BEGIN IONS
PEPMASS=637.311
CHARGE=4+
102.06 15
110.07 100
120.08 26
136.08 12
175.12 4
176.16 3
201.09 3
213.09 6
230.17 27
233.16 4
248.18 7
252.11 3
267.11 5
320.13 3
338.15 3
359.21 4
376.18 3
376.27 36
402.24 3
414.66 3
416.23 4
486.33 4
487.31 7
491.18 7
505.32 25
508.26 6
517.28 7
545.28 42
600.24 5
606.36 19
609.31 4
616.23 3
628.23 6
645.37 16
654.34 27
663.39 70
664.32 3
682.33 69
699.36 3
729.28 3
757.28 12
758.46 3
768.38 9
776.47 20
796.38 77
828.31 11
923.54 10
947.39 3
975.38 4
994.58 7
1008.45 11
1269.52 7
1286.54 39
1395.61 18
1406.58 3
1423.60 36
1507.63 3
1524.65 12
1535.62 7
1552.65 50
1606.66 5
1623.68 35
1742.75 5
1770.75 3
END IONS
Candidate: [+229.1629]-EGEHNPDYDHEAFLGTEK[+229.1629]
Probability correct: 99%
Modified residues: a TMT 6/10/11-plex tag on the N-terminus and a TMT 6/10/11-plex tag on K18 | Molecular formula: C106[13C]8H166N26[15N]2O38 | Monoisotopic mass: 2545.2127 Da | Cleavages seen: 15 of 17 | Neutral mass: 2545.215 Da | Order not fixed by the main ion series: P6-D7, Y8-D9
Interpreted peaks: 376.27 -> y1+ | 505.32 -> y2+ | 606.36 -> y3+ | 663.39 -> y4+ | 776.47 -> y5+ | 923.54 -> y6+ | 994.58 -> y7+ | 359.21 -> b1+ | 416.23 -> b2+ | 545.28 -> b3+ | 682.33 -> b4+ | 796.38 -> b5+ | 1008.45 -> b7+ | 1286.54 -> b9+ | 1423.60 -> b10+ | 1552.65 -> b11+ | 1623.68 -> b12+ | 1770.75 -> b13+ | 487.31 -> y2-H2O+ | 645.37 -> y4-H2O+ | 758.46 -> y5-H2O+ | 664.32 -> b4-H2O+ | 1269.52 -> b9-NH3+ | 1406.58 -> b10-NH3+ | 1535.62 -> b11-NH3+ | 1606.66 -> b12-NH3+ | 517.28 -> a3+ | 654.34 -> a4+ | 768.38 -> a5+ | 1395.61 -> a10+ | 1524.65 -> a11+ | 1742.75 -> a13+ | 201.09 -> EA internal | 213.09 -> PD internal | 252.11 -> HN internal | 267.11 -> EH internal | 320.13 -> HEA-H2O internal | 338.15 -> HEA internal | 491.18 -> PDYD internal | 628.23 -> PDYDH internal | 757.28 -> PDYDHE internal | 102.06 -> E immonium | 110.07 -> H immonium | 120.08 -> F immonium | 136.08 -> Y immonium | 230.17 -> cleaved tag

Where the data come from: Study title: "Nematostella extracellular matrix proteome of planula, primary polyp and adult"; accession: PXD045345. Sample species: Nematostella vectensis. Sample conditions: material: decellularized mesoglea (extracellular matrix). The proteins had been digested by trypsin. Spectra were acquired on Q Exactive.